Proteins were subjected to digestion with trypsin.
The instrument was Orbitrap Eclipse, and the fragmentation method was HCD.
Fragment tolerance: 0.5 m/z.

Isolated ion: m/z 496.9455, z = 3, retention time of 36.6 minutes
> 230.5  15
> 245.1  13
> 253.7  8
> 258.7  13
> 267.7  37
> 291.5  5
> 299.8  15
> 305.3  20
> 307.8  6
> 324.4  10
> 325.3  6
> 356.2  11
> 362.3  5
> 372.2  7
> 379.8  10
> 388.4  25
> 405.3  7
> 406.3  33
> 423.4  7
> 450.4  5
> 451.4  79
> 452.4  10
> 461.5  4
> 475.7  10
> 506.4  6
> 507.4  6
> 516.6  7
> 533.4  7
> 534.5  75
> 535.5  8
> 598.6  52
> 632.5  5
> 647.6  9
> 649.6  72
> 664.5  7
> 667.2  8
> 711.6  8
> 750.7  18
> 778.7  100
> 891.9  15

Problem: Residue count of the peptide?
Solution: 7 residues long.

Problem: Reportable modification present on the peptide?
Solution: Yes. Modification list: a TMTpro tag on the N-terminus, oxidation on M6 and a TMTpro tag on K7.

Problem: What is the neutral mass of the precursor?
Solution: From (m/z − 1.00728) × 3 we get 1487.815 Da.

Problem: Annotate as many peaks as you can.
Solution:
y1 +K[+304.2071]	451.4
y2 +M[+15.9949]	598.6
y2++	299.8
y3 +L	711.6
b1 +[+304.2071]-T	406.3
b2 +Q	534.5
b3 +D	649.6
b4 +E	778.7
y6-H2O++	533.4
b2-H2O	516.6
b3-NH3	632.5
a2	506.4
y1 isotope	452.4
b2 isotope	535.5

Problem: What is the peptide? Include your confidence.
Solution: [+304.2071]-TQDELM[+15.9949]K[+304.2071] [firm, 98%]

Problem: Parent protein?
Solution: Band 4.1-like protein 3 (Epb41l3, Q9WV92), residues 563 to 569.

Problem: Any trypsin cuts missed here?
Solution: No missed sites.